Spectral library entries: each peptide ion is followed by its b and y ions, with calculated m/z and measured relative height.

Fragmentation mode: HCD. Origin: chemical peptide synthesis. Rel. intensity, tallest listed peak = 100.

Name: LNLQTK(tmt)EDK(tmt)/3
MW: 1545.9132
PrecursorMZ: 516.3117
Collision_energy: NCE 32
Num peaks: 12
228.134 48 b2
246.155 1 y2^2
341.218 13 b3
376.276 19 y1
489.305 25 y4^2
491.303 10 y2
539.829 100 y5^2
586.330 4 b8^2
603.858 65 y6^2
620.345 28 y3
660.400 70 y7^2
717.422 22 y8^2

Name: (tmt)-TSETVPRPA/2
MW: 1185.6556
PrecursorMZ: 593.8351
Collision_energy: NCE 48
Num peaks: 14
187.108 100 y2
331.218 21 b1
343.209 2 y3
418.250 19 b2
440.262 27 y4
500.785 5 b7^2
539.330 7 y5
547.292 74 b3
640.378 16 y6
648.340 82 b4
747.409 20 b5
769.420 3 y7
844.461 3 b6
856.452 7 y8

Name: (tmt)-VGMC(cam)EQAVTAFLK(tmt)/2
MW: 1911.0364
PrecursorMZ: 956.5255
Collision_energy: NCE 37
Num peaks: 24
329.239 54 b1
376.276 100 y1
386.260 43 b2
489.360 41 y2
517.301 36 b3
636.428 48 y3
677.331 26 b4
707.465 37 y4
806.374 45 b5
808.513 58 y5
907.581 24 y6
934.432 65 b6
978.619 23 y7
1005.469 78 b7
1104.538 49 b8
1106.677 11 y8
1205.586 26 b9
1235.720 7 y9
1276.623 24 b10
1395.750 11 y10
1423.691 20 b11
1526.791 3 y11
1536.775 8 b12
1583.812 12 y12

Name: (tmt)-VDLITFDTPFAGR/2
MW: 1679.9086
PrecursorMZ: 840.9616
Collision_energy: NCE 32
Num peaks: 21
175.119 10 y1
232.140 3 y2
303.178 2 y3
329.239 22 b1
444.266 57 b2
547.299 13 y5
557.350 28 b3
648.346 100 y6
670.434 29 b4
763.373 6 y7
771.481 12 b5
910.442 6 y8
918.550 5 b6
1011.489 21 y9
1033.577 62 b7
1124.573 11 y10
1134.624 13 b8
1237.658 21 y11
1352.684 16 y12
1378.746 1 b10
1506.804 3 b12

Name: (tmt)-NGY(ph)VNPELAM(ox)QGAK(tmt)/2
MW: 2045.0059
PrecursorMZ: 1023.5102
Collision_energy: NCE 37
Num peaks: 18
344.213 61 b1
376.276 88 y1
401.235 43 b2
447.313 32 y2
504.334 72 y3
632.393 38 y4
644.264 77 b3
743.333 38 b4
779.428 12 y5
850.465 10 y6
857.376 100 b5
954.428 5 b6
963.549 8 y7
1083.471 25 b7
1189.645 11 y9
1196.555 17 b8
1267.592 13 b9
1303.688 3 y10

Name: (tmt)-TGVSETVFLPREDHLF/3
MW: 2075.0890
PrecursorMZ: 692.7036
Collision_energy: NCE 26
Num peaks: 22
166.086 3 y1
279.170 16 y2
416.229 5 y3
457.230 5 y7^2
487.308 5 b3
513.772 5 y8^2
531.256 2 y4
574.340 4 b4
587.306 8 y9^2
636.840 3 y10^2
687.364 16 y11^2
703.382 10 b5
708.906 3 b11^2
773.427 6 b12^2
804.430 15 b6
830.941 44 b13^2
899.470 100 b14^2
903.498 16 b7
913.453 28 y7
1026.537 6 y8
1050.567 9 b8
1173.605 12 y9